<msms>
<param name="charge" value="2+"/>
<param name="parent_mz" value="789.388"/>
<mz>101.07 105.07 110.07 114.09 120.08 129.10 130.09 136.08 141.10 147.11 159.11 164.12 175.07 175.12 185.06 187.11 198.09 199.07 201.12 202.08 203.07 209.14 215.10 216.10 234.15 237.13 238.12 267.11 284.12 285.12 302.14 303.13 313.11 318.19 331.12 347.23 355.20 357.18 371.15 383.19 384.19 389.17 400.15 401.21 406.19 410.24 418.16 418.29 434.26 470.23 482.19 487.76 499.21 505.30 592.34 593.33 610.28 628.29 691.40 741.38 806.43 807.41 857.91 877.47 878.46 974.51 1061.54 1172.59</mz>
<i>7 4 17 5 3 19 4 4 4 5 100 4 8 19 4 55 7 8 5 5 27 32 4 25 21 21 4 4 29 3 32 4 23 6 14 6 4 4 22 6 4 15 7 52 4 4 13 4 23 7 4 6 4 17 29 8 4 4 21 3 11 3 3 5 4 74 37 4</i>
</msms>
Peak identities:
101.07  imm(Q)
129.10  y1-H2O
130.09  y1-NH3
147.11  y1
159.11  a2
175.07  internal-DS-CO
185.06  internal-DS-H2O
187.11  b2
198.09  internal-SQ-H2O
201.12  internal-SL
203.07  internal-DS
215.10  internal-VD
216.10  internal-SQ
234.15  y2
284.12  b3-H2O
285.12  internal-SQS-H2O
302.14  b3
303.13  internal-SQS
313.11  internal-DSQ-H2O
331.12  internal-DSQ
347.23  y3
371.15  b4-H2O
383.19  internal-PADV
384.19  internal-QSPA
389.17  b4
418.16  internal-DSQS
434.26  y4
470.23  internal-PADVS
487.76  y10^2
499.21  b5-H2O
505.30  y5
592.34  y6
691.40  y7
806.43  y8
877.47  y9
974.51  y10
1061.54  y11
1172.59  y12-NH3
Potential peptides:
1. SVDSQSPADVSASLSK [99%]
Modified residues: none | Molecular formula: C64H108N18O28 | Calculated mass: 1576.7580 Da | Explained intensity: 73% | Bond coverage: 14 of 15 | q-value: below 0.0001 | From protein: U3 small nucleolar RNA-associated protein 10 (rbg-5, Q7RZM8) | Residues: 897-912 | Organism: Neurospora crassa | Order taken from the database: S1-V2

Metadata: The sample was sourced from Neurospora crassa. Conditions of this sample: strain: FGSC 2489; genotype: wild type; medium: Vogel's salts, pre-grown on 2% sucrose; treatment: D-galacturonic acid + L-rhamnose; dose: 1 mM each; time: 2 minute. Enzyme used for proteolysis: trypsin. What were the spectra measured on? Q Exactive.